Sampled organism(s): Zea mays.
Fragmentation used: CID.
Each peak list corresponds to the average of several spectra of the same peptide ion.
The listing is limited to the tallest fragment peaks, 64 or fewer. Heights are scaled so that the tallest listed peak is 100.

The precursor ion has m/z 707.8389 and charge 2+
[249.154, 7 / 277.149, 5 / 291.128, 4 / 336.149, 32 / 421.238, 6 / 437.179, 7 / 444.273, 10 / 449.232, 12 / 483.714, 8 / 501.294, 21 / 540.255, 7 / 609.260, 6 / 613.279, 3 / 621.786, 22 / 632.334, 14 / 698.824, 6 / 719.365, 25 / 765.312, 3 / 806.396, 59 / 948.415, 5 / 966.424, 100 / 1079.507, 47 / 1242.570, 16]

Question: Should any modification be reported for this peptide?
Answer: Yes; carbamidomethylation on C5.

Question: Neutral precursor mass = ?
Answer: First m/z − 1.00728, then × 2: 1413.663 Da.

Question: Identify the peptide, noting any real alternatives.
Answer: TAYLC(cam)SSMGPSIK
ID confidence: 99%

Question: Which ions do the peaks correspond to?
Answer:
966.424: y9
806.396: y8
1079.507: y10
336.149: b3
719.365: y7
621.786: y11++
501.294: y5
1242.570: y11
632.334: y6
449.232: b4
444.273: y4
483.714: y9++
540.255: y10++
249.154: int(YL-CO)
437.179: int(YLC(cam))
421.238: a4
698.824: precursor-H2O++
609.260: b5
948.415: y9-H2O
277.149: int(YL)
765.312: b7-H2O
613.279: y11-NH3++

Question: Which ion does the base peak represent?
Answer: You are looking at y9 at m/z 966.424, which corresponds to the last 9 residues (CSSMGPSIK), charge 1+.

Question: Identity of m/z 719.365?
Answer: m/z 719.365, ion y7, the last 7 residues (SMGPSIK), charge 1+.

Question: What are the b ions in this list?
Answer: b3, b4 and b5.

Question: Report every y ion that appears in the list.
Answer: y4, y5, y6, y7, y8, y9, y10 and y11.